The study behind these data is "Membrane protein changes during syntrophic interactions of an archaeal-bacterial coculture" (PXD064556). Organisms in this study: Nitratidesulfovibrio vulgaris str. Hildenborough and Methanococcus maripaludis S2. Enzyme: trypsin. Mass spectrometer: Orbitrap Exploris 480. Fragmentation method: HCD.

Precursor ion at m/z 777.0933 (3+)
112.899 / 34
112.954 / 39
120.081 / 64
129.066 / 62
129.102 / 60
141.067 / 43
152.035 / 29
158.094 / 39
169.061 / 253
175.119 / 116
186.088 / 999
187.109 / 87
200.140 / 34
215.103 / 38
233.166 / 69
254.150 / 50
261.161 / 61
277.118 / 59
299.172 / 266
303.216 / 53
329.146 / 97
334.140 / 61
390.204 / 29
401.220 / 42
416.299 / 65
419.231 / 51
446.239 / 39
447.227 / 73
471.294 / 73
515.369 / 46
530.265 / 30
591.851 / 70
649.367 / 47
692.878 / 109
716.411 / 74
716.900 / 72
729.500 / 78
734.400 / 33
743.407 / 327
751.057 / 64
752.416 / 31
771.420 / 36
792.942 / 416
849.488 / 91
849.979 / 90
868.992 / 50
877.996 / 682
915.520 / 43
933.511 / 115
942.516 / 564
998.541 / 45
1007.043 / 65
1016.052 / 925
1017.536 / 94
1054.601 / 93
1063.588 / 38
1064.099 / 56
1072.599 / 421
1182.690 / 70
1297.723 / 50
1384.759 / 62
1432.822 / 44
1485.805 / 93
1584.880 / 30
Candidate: GQIFEGIVTSDKGH(+15.99)DTIVIKR
Match confidence: more likely than not, 70%
Measured neutral mass: 2328.258 Da
Peak annotations: 120.081 F immonium; 158.094 a2; 169.061 b2-NH3; 175.119 y1; 186.088 b2; 200.140 y3-NH3++; 233.166 internal IF-CO; 261.161 internal IF; 277.118 internal FE; 299.172 b3; 303.216 y2; 334.140 internal FEG; 390.204 internal IFE; 416.299 y3; 446.239 b4; 447.227 internal IFEG; 515.369 y4; 591.851 y10++; 649.367 y11++; 692.878 y12++; 729.500 y6; 734.400 y13-H2O++; 743.407 y13++; 771.420 p-NH3+++; 792.942 y14++; 849.488 y15++; 868.992 y16-H2O++; 877.996 y16++; 933.511 y17-H2O++; 942.516 y17++; 1007.043 y18-H2O++; 1016.052 y18++; 1054.601 y9; 1063.588 y19-H2O++; 1064.099 y19-H2O++ isotope; 1072.599 y19++; 1182.690 y10; 1297.723 y11; 1384.759 y12; 1485.805 y13; 1584.880 y14